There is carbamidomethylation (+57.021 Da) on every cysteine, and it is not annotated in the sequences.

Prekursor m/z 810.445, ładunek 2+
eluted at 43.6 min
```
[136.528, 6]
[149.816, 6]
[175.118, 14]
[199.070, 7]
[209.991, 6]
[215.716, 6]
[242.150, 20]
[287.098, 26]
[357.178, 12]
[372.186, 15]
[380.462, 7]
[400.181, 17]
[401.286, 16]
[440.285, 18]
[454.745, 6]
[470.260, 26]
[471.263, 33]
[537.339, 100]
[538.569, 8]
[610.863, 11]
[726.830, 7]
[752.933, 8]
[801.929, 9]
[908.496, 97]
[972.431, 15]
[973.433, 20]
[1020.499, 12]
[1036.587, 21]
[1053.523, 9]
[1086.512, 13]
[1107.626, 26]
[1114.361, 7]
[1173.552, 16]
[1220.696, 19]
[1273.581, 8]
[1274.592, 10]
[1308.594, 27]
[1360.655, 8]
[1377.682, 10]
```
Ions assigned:
y1+ +R: 175.118
y3+ +II: 401.286
y8+: 908.496
y8++: 454.745
y9+ +K: 1036.587
y10+ +A: 1107.626
y11+ +L: 1220.696
y11++: 610.863
y14++ +NGL: 752.933
b3+ +DNG: 287.098
b4+ +L: 400.181
a4+: 372.186
precursor-NH3++: 801.929
Best hit: DNGLLAKPTHGDIIR (confidence 99%)
Molecular formula: C70H118N22O22
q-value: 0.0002
From protein: Ornithine aminotransferase, mitochondrial (OAT, P04181)
Residues: 399-413
Measured neutral mass: 1618.875 Da

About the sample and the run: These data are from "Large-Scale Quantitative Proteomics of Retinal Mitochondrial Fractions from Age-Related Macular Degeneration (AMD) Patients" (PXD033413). The sample comes from Homo sapiens. Sample conditions: material: retinal pigment epithelium, organelle-enriched fraction; clinical group: no AMD (Minnesota Grading System stage 1). Enzyme: trypsin. Recorded on Orbitrap Fusion Lumos.